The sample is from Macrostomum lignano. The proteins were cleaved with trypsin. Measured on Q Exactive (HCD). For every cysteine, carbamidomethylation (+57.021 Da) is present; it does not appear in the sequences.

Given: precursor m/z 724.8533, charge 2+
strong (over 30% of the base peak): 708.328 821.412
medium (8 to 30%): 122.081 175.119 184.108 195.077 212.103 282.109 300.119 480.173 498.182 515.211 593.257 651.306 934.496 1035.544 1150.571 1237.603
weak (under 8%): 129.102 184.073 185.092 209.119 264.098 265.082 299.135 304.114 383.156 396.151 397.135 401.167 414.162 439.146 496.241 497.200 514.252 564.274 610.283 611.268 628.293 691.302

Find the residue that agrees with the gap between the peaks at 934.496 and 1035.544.
A difference of 101.048 is observed; it matches threonine (T), residue mass 101.048.

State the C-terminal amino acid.
Arginine (R)

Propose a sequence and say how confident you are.
NPSDTLIGSNSSTR 99%

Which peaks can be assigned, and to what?
175.119 y1; 564.274 y5; 651.306 y6; 708.328 y7; 821.412 y8; 934.496 y9; 1035.544 y10; 1150.571 y11; 1237.603 y12; 212.103 b2; 299.135 b3; 414.162 b4; 515.211 b5; 628.293 b6; 691.302 y7-NH3; 195.077 b2-NH3; 282.109 b3-NH3; 396.151 b4-H2O; 397.135 b4-NH3; 497.200 b5-H2O; 498.182 b5-NH3; 610.283 b6-H2O; 611.268 b6-NH3; 184.108 a2; 185.092 int PS; 300.119 int PSD; 304.114 int SDT; 401.167 int PSDT; 514.252 int PSDTL

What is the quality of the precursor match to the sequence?
Since the calculated m/z is 724.8524, the error works out to +1.2 ppm.

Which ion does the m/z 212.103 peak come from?
m/z 212.103 is assigned as b2, that is, the first 2 residues (NP), charge 1+.

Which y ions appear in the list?
y1, y5, y6, y7, y8, y9, y10, y11 and y12.